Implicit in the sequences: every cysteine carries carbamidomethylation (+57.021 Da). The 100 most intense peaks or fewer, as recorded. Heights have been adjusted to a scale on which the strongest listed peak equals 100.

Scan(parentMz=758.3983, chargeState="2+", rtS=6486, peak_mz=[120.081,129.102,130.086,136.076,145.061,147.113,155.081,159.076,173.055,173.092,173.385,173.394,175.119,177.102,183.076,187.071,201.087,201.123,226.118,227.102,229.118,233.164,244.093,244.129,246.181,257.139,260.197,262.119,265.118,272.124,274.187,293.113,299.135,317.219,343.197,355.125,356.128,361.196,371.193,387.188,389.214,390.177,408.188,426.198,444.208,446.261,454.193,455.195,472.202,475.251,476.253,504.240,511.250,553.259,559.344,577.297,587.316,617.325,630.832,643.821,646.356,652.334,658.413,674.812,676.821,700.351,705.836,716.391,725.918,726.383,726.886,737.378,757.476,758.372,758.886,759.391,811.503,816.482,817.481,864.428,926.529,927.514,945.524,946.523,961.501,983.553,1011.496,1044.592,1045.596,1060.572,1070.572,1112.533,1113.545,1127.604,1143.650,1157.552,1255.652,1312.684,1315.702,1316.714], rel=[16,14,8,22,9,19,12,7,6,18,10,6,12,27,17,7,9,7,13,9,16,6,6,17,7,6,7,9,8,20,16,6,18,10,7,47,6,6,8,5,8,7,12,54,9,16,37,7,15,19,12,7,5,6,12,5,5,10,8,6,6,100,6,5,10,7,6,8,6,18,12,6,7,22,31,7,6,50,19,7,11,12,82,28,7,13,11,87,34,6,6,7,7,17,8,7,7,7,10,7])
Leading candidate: EADGVVEGTVIEAVK - near certain, 99%
Precursor error: -0.5 ppm; Backbone bonds with an ion: 10 of 14; Measured neutral mass: 1514.782 Da
Fragment ions: 147.113 is y1 | 246.181 is y2 | 317.219 is y3 | 446.261 is y4 | 559.344 is y5 | 658.413 is y6 | 816.482 is y8 | 945.524 is y9 | 1044.592 is y10 | 1315.702 is y13 | 201.087 is b2 | 472.202 is b5 | 129.102 is y1-18 | 130.086 is y1-17 | 927.514 is y9-18 | 183.076 is b2-18 | 355.125 is b4-18 | 454.193 is b5-18 | 553.259 is b6-18 | 173.092 is a2 | 444.208 is a5 | 244.093 is internal-ADG | 272.124 is internal-DGV | 371.193 is internal-DGVV | 387.188 is internal-VEGT | 356.128 is b4-18 isotope | 455.195 is b5-18 isotope | 817.481 is y8 isotope | 946.523 is y9 isotope | 1045.596 is y10 isotope | 1316.714 is y13 isotope

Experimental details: Sample conditions: organism: human gut microbiota; material: fecal microbes (stool). Peptides were generated by digestion with trypsin. Fragmentation by HCD; spectra measured on Orbitrap Fusion.